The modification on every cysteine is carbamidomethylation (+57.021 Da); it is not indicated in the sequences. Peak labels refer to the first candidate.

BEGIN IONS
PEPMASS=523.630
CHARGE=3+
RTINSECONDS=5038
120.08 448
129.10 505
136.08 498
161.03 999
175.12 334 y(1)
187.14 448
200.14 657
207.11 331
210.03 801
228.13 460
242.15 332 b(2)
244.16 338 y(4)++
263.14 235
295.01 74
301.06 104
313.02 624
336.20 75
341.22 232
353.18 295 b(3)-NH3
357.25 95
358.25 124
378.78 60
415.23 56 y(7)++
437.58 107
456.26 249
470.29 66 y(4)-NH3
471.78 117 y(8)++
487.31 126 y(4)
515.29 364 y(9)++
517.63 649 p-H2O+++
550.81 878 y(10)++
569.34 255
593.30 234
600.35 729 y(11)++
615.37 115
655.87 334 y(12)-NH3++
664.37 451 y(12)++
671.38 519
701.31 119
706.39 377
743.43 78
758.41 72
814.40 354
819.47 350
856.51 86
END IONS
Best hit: QLQVASLNLDGVRR
Posterior probability: 90%
PTMs: none
Formula: C66H117N23O21
Calculated mass: 1567.8794 Da
Intensity explained: 34%
Cleavages seen: 8 of 13
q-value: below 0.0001
Protein match: TPR_MLP1_2 domain-containing protein (npp-21, Q5WRT9)
Species: Caenorhabditis elegans
Observed mass: 1567.868 Da
Residues the ladder does not order: Q1-L2, N8-D10, G11-R13
Further peaks fit a co-eluting peptide: NLILSAYPR/2 at m/z 523.80, with 228.13 is b(2), 341.22 is b(3), 593.30 is y(5), 706.39 is y(6), 819.47 is y(7)

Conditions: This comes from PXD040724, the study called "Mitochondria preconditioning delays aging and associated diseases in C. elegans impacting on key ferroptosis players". Derived from Caenorhabditis elegans. Sample details: material: whole worms; extract: tryptic digest of worm lysate. The proteins underwent trypsin digestion. The experiment used Q Exactive as its mass spectrometer.